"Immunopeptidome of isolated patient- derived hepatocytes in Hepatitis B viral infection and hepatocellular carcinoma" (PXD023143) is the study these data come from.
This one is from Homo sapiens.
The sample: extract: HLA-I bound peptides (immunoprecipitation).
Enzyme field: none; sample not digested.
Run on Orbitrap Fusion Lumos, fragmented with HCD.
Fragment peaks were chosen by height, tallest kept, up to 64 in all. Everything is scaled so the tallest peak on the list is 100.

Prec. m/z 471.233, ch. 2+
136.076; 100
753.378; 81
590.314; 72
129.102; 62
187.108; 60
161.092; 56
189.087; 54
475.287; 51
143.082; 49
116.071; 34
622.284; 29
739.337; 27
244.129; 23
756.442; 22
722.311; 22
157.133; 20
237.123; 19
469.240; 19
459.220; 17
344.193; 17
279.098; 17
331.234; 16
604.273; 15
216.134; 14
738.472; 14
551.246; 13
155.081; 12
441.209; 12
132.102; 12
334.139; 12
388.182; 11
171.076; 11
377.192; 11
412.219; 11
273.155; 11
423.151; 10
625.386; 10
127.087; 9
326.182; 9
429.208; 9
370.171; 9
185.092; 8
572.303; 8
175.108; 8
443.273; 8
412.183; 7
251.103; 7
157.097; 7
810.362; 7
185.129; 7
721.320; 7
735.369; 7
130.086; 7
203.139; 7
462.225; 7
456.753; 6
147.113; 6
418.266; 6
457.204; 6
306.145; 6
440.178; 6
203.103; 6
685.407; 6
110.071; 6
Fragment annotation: 132.102 = y1; 136.076 = immonium Y; 161.092 = a2; 171.076 = b2-H2O; 185.129 = y2-H2O; 189.087 = b2; 203.139 = y2; 216.134 = int(SK); 251.103 = int(YD-CO); 273.155 = int(GSK); 279.098 = int(YD); 331.234 = y3; 334.139 = b3-H2O; 344.193 = int(GSKA); 377.192 = y7++; 388.182 = int(DGSK); 418.266 = y4; 423.151 = int(YDGS); 462.225 = p-H2O++; 475.287 = y5; 572.303 = y6-H2O; 590.314 = y6; 721.320 = b7-H2O; 735.369 = y7-H2O; 753.378 = y7; 810.362 = b8
Ranking:
1) STYDGSKAL - near certain
Modifications: none
Bond coverage: 7 of 8
Source protein: Insulin-like growth factor-binding protein 1 (IGFBP1, P08833)
Residues: 156-164
Species: Homo sapiens
Order taken from the database: S1-T2